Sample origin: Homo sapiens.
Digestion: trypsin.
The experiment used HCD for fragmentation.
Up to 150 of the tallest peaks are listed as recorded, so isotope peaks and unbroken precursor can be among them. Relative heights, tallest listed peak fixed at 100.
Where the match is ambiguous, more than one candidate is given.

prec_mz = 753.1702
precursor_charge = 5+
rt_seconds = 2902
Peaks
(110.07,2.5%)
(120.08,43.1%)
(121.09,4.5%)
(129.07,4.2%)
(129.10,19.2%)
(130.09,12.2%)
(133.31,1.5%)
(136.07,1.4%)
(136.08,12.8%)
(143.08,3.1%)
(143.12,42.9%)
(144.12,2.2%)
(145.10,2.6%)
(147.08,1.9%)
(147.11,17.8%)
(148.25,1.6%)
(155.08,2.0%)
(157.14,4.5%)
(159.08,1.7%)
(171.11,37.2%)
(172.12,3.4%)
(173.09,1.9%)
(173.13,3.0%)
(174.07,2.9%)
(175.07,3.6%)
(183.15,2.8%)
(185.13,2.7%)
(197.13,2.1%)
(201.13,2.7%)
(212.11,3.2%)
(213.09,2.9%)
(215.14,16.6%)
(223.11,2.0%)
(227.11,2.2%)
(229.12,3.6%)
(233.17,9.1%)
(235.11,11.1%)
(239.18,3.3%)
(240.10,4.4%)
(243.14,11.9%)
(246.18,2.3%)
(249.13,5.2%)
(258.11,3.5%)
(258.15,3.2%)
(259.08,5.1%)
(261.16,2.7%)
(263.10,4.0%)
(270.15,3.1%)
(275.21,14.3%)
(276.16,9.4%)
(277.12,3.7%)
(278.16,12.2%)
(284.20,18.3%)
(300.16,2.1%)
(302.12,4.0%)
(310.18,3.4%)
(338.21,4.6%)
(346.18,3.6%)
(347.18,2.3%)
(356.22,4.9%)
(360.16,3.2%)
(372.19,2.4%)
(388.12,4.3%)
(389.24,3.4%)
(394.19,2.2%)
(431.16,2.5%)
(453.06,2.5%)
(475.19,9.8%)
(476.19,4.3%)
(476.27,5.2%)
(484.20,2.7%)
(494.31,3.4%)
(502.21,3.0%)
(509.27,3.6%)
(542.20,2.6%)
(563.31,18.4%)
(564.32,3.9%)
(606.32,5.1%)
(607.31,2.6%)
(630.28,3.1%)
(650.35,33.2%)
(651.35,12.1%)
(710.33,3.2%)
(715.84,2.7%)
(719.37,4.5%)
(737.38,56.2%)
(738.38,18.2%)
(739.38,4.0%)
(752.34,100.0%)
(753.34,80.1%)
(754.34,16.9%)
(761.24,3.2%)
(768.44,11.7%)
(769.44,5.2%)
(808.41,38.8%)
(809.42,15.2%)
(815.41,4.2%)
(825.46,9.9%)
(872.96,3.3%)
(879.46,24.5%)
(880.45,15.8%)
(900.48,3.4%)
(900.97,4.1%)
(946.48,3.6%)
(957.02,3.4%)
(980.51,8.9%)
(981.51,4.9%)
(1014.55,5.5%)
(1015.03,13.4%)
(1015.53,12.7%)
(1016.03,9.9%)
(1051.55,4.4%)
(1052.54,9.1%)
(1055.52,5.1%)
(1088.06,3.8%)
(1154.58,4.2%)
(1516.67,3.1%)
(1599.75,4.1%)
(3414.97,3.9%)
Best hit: [Carbamyl]-EIVRDIKEKLC[Carbamidomethyl]YVALDFEQEMAMVASSSSLEK (prob. 90%)
Modified residues: carbamylation on the N-terminus and carbamidomethylation on C11; Monoisotopic mass: 3760.8362 Da; Mass error: -5.7 ppm; Intensity explained: 32%; Bonds covered: 8 of 31; Protein match: POTE ankyrin domain family member J (POTEJ, P0CG39); Position in protein: 870-901; Taxon: Homo sapiens; Precursor neutral mass: 3760.815 Da
Peaks accounted for: 147.11 (y1); 276.16 (y2); 389.24 (y3); 476.27 (y4); 563.31 (y5); 650.35 (y6); 737.38 (y7); 808.41 (y8); 129.10 (y1-H2O); 130.09 (y1-NH3); 719.37 (y7-H2O); 258.15 (a2); 284.20 (internal VAL); 300.16 (internal ALD); 120.08 (immonium F); 136.08 (immonium Y); 121.09 (immonium F M+1); 651.35 (y6 M+1); 738.38 (y7 M+1); 809.42 (y8 M+1)